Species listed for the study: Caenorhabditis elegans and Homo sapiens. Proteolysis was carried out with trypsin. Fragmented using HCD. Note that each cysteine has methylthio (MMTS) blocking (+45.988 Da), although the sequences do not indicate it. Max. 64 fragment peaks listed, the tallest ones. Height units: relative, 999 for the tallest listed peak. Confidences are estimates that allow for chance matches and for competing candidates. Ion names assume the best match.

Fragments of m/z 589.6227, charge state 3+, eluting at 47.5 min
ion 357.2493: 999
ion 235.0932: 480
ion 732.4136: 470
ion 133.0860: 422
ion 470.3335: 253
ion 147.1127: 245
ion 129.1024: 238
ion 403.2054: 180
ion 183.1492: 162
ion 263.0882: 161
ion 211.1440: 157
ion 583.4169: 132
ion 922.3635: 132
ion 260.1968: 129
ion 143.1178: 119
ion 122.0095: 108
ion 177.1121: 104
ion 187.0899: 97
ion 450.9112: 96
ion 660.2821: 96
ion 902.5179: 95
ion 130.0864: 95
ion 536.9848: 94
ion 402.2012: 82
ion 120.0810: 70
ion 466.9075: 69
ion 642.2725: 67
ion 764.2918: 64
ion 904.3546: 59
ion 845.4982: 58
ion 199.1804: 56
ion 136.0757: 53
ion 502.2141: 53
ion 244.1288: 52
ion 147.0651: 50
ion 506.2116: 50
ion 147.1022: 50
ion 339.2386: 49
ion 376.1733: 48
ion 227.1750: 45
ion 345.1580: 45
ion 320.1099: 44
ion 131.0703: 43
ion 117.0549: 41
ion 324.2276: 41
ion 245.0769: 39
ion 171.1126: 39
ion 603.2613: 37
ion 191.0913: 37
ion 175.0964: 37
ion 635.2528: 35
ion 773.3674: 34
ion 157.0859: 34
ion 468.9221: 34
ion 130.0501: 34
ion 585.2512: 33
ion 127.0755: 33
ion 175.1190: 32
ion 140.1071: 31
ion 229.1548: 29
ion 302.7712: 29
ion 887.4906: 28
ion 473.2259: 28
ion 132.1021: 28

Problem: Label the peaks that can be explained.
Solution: 147.1127 is y1, 260.1968 is y2, 357.2493 is y3, 470.3335 is y4, 583.4169 is y5, 732.4136 is y6, 845.4982 is y7, 902.5179 is y8, 263.0882 is b2, 506.2116 is b4, 635.2528 is b5, 764.2918 is b6, 922.3635 is b8, 129.1024 is y1-H2O, 130.0864 is y1-NH3, 339.2386 is y3-H2O, 245.0769 is b2-H2O, 187.0899 is b3-H2O++, 904.3546 is b8-H2O, 122.0095 is a1, 235.0932 is a2, 143.1178 is GL-CO internal, 171.1126 is GL internal, 183.1492 is LP-CO internal, 199.1804 is LL-CO internal, 211.1440 is LP internal, 227.1750 is LL internal, 244.1288 is KD internal, 320.1099 is GLC internal, 324.2276 is LLP internal, 376.1733 is LCL internal, 473.2259 is CLLP internal, 502.2141 is KDEE internal

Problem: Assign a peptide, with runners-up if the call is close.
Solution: {"CIKDEETGLCLLPLK": 0.99}

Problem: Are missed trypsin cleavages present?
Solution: The missed-cleavage count is 1, with no cut after K3.

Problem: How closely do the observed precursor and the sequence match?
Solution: Against the calculated m/z of 589.6235, the error is -1.3 ppm.

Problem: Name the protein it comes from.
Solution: Desmoplakin (DSP, P15924, Homo sapiens), residues 2433 to 2447.

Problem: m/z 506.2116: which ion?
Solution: The ion b4 gives the peak at m/z 506.2116; it corresponds to the first 4 residues (CIKD), charge 1+.